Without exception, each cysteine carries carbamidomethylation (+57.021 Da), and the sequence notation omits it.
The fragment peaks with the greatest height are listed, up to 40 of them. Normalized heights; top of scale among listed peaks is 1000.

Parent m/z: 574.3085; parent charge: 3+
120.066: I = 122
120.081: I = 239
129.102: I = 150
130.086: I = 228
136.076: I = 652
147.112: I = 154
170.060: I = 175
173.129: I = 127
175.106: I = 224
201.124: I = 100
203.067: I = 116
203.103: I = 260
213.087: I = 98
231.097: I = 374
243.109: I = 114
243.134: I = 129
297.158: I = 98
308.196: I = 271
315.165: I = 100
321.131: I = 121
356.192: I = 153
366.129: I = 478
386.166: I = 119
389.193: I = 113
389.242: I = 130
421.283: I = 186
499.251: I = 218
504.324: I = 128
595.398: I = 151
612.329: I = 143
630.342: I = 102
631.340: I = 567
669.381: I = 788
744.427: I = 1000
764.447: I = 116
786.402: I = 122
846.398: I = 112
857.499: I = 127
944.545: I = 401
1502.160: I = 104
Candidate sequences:
1) TTNSILM(+15.99)SLINQLEK (confidence 99%)
Mods: oxidation on M7
Formula: C73H129N19O26S
Intensity explained: 52%
Cleavages seen: 8 of 14
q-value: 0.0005
Order not shown by the fragments: N3-L6, N11-Q12, L13-E14
Fragment assignments:
120.066: I = 122 (?)
120.081: I = 239 (?)
129.102: I = 150 (y1-H2O)
130.086: I = 228 (y1-NH3)
136.076: I = 652 (?)
147.112: I = 154 (y1)
170.060: I = 175 (?)
173.129: I = 127 (int SI-CO)
175.106: I = 224 (a2)
201.124: I = 100 (int SI)
203.067: I = 116 (?)
203.103: I = 260 (b2)
213.087: I = 98 (?)
231.097: I = 374 (?)
243.109: I = 114 (int NQ)
243.134: I = 129 (int LE)
297.158: I = 98 (int NSI-H2O)
308.196: I = 271 (?)
315.165: I = 100 (int NSI)
321.131: I = 121 (?)
356.192: I = 153 (int INQ)
366.129: I = 478 (?)
386.166: I = 119 (b4-H2O)
389.193: I = 113 (?)
389.242: I = 130 (y3)
421.283: I = 186 (?)
499.251: I = 218 (b5-H2O)
504.324: I = 128 (?)
595.398: I = 151 (?)
612.329: I = 143 (b6-H2O)
630.342: I = 102 (b6)
631.340: I = 567 (y5)
669.381: I = 788 (?)
744.427: I = 1000 (y6)
764.447: I = 116 (?)
786.402: I = 122 (?)
846.398: I = 112 (b8-H2O)
857.499: I = 127 (y7)
944.545: I = 401 (y8)
1502.160: I = 104 (?)

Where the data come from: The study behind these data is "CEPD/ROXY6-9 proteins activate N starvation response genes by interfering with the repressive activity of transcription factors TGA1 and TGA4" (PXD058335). Origin (species): Arabidopsis thaliana. Roots labeled with 150 µM biotin for 1 h; streptavidin bead enrichment of biotinylated proteins, SDS-PAGE in-gel trypsin digest, C18 StageTip cleanup; nanoLC-MS/MS on Q Exactive HF, DDA top10 HCD. Conditions of this sample: strain: Col-0; material: root; treatment: biotin 150 µM, 1 h; extract: streptavidin pull-down of biotinylated proteins. The proteins underwent trypsin digestion. The instrument used was Q Exactive HF. Multiply charged fragments may be listed at their singly charged m/z, since the data were charge-deconvoluted.